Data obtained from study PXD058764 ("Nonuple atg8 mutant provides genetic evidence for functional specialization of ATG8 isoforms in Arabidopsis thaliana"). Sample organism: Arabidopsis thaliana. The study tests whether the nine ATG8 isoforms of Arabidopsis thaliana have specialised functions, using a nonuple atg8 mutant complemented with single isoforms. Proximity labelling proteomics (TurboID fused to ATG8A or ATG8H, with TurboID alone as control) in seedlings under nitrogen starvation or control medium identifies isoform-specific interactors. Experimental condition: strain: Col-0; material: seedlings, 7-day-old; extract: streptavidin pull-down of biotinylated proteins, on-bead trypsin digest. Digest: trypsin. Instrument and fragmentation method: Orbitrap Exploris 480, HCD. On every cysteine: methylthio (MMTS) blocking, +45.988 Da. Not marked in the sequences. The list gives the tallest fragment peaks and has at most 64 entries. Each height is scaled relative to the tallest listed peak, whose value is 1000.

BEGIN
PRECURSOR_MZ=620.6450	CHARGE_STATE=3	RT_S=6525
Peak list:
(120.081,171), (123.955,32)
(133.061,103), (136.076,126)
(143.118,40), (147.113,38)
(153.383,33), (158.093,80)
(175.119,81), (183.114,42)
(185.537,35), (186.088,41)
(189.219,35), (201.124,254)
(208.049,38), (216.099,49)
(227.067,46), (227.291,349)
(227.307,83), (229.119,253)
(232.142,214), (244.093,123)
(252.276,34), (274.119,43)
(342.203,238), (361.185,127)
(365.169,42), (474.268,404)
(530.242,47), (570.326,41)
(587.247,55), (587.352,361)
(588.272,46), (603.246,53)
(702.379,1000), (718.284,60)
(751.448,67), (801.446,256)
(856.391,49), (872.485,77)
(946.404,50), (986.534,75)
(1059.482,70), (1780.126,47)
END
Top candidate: IDLMDQGTNAVDILEGR
Conf.: 99%
PTMs: none; Formula: C77H130N22O29S; Theoretical neutral mass: 1858.9095 Da; Explained intensity: 70%; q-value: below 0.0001; Measured neutral mass: 1858.913 Da; Stretches of unproven order: I1-D2, M4-D5, Q6-T8
Fragment assignments: 702.38 (y6), 474.27 (y4), 587.35 (y5), 801.45 (y7), 201.12 (a2), 229.12 (b2), 342.20 (b3), 232.14 (y2), 361.19 (y3), 244.09 (internal-DQ), 175.12 (y1), 158.09 (y1-NH3), 872.49 (y8), 986.53 (y9), 1059.48 (b10), 216.10 (internal-TN), 856.39 (b8-H2O), 588.27 (b5), 186.09 (internal-QG), 570.33 (y5-NH3)